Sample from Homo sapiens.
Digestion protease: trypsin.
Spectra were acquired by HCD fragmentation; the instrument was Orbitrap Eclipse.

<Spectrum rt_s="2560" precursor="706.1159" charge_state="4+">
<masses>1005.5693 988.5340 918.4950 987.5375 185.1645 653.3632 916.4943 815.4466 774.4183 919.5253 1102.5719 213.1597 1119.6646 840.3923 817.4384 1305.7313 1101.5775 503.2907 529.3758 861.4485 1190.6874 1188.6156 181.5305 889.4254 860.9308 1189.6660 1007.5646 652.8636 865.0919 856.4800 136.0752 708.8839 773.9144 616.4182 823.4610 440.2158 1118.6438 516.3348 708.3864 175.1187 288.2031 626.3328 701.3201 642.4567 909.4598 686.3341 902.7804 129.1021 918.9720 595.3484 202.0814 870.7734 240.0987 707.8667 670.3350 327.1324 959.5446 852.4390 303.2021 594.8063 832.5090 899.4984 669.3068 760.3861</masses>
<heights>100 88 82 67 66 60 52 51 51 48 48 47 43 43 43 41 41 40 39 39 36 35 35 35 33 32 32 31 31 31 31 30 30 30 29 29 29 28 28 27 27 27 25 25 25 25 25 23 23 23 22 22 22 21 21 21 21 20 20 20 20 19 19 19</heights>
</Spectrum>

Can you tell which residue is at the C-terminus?
Arginine, i.e. R.

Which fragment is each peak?
175.1187: y1
185.1645: a2
202.0814: int(NS)
213.1597: b2
288.2031: y2
503.2907: y9++
516.3348: b4
529.3758: y4
594.8063: b11++
595.3484: y11++
616.4182: y5
652.8636: y12++
686.3341: b13-H2O++
708.3864: y13-NH3++
708.8839: y13-NH3++ isotope
773.9144: y14++
774.4183: y14++ isotope
815.4466: b7
817.4384: y15++
852.4390: y16-NH3++
860.9308: y16++
909.4598: y17-NH3++
916.4943: b8
987.5375: b9
988.5340: y9-NH3
1005.5693: y9
1101.5775: b10
1102.5719: b10 isotope
1118.6438: y10
1188.6156: b11

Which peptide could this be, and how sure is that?
1. VLFRPSDTANSSNQDALSSNTSLKLR, probability 0.99